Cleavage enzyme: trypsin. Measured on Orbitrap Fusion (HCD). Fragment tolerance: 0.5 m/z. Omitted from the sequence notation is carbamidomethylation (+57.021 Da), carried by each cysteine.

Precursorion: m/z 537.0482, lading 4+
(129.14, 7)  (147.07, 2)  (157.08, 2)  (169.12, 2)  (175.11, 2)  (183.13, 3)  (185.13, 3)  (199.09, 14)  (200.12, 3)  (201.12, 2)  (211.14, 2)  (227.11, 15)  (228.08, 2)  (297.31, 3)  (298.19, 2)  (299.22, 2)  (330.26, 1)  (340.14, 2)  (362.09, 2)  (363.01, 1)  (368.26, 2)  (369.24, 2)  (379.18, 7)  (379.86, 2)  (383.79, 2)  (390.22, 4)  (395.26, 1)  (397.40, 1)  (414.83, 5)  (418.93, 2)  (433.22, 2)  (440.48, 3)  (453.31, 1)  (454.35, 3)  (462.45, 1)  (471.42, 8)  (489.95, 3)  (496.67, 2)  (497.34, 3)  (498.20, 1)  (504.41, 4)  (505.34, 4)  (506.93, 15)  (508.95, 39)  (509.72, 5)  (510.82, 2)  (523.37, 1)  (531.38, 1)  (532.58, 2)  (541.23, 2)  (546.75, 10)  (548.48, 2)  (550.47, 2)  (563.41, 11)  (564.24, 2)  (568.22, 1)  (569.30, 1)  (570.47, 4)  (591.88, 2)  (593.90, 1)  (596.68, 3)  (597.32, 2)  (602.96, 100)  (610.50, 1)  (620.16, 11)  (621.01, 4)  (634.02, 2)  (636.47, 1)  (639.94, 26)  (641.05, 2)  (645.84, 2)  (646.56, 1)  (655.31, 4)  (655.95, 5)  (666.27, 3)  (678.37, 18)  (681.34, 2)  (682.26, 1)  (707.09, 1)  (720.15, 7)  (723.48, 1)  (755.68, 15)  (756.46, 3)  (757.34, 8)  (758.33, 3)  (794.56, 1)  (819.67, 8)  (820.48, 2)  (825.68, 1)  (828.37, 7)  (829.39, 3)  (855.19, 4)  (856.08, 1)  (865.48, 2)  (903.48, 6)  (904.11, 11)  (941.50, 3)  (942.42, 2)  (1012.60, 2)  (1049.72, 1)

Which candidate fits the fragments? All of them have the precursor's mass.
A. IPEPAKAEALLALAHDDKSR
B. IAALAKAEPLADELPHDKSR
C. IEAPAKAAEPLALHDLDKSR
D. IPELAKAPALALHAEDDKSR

The peptide is IPEPAKAEALLALAHDDKSR (A).

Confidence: 99%
Assignments: 183.13 a2; 211.14 b2; 379.18 y6^2; 390.22 y3; 414.83 y7^2; 454.35 b9^2; 471.42 y8^2; 505.34 y4; 506.93 y9^2; 546.75 y15^3; 563.41 y10^2; 602.96 b12^2 or y17^3; 620.16 y5 or y11^2; 655.31 y12^2; 678.37 y19^3; 720.15 y13^2; 755.68 y14^2; 757.34 y6; 758.33 y6+i; 819.67 y15^2; 828.37 y7; 829.39 y7+i; 855.19 y16^2; 903.48 y17^2; 941.50 y8; 942.42 y8+i; 1012.60 y9